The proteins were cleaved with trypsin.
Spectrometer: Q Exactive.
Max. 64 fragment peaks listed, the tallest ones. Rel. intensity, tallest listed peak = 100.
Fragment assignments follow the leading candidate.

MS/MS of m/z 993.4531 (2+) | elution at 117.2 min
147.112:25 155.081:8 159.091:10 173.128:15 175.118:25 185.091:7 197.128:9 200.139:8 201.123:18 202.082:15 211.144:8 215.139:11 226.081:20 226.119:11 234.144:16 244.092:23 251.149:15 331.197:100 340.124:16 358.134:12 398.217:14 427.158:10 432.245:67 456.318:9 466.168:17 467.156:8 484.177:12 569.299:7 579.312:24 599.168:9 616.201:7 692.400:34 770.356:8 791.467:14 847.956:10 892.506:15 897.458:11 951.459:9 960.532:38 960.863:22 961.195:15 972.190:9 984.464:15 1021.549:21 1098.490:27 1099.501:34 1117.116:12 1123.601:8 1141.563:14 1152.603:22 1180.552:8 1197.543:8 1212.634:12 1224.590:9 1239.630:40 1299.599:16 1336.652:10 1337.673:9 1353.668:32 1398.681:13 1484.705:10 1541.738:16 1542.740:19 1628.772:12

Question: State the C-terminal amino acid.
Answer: K, lysine.

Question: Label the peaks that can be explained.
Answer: 147.112 [y1], 173.128 [internal TV-CO], 185.091 [internal PS], 201.123 [internal TV], 202.082 [internal NS], 226.081 [b2-H2O], 234.144 [y2], 244.092 [b2], 331.197 [y3], 340.124 [b3-H2O], 358.134 [b3], 427.158 [b4-H2O], 432.245 [y4], 484.177 [b5-H2O], 579.312 [y5], 616.201 [b6-NH3], 692.400 [y6], 791.467 [y7], 892.506 [y8], 1021.549 [y9], 1152.603 [y10], 1239.630 [y11], 1336.652 [y12-NH3], 1353.668 [y12], 1484.705 [y13], 1541.738 [y14], 1542.740 [y14 iso1], 1628.772 [y15]

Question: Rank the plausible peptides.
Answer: ENNSGMNSMETVLFTPSK
Certainty: almost certain, 99%